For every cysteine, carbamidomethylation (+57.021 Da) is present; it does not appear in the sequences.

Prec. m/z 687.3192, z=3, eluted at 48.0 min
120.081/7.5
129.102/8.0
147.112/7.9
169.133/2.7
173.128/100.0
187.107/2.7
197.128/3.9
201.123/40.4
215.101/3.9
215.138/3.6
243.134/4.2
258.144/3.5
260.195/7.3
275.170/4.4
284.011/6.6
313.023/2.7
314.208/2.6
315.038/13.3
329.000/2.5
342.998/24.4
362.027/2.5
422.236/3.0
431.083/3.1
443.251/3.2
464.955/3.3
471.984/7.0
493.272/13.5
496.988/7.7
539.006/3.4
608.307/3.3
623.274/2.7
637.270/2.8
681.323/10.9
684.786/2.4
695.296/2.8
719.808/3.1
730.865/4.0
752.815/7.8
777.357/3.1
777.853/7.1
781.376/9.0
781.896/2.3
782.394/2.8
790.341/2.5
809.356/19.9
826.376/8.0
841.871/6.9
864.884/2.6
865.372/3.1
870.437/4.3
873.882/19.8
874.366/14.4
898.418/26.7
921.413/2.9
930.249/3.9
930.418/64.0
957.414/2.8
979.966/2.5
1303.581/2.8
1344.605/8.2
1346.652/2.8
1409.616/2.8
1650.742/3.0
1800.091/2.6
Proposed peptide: TVLELDRM(ox)EMSMDAFQK
Match probability: 95%
Next best: TVLELDRMEM(ox)SMDAFQK - 5%
Mods: oxidation on M8
Calculated mass: 2058.9424 Da
Matched intensity: 68%
Protein: Serine/threonine-protein phosphatase 4 regulatory subunit 4 (PPP4R4, Q6NUP7)
Protein positions: 671-687
Species: Homo sapiens
What each peak is, taking the likeliest candidate: 120.081 [immonium F] | 129.102 [y1-18] | 147.112 [y1] | 173.128 [a2] | 201.123 [b2] | 215.138 [int LE-28] | 243.134 [int LE] | 258.144 [y2-17] | 275.170 [y2] | 314.208 [b3] | 422.236 [y3] | 443.251 [b4] | 493.272 [y4] | 608.307 [y5] | 681.323 [precursor-18^3] | 695.296 [y11^2] | 752.815 [y12^2] | 777.357 [y13-64^2] | 809.356 [y13^2] | 826.376 [y7] | 864.884 [y14-18^2] | 865.372 [y14-17^2] | 873.882 [y14^2] | 898.418 [y15-64^2] | 921.413 [y15-18^2] | 930.418 [y15^2] | 957.414 [y8] | 979.966 [y16^2] | 1303.581 [b11-18]

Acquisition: Sample: Homo sapiens. Proteolysis was carried out with trypsin. Precursor fragmentation: HCD.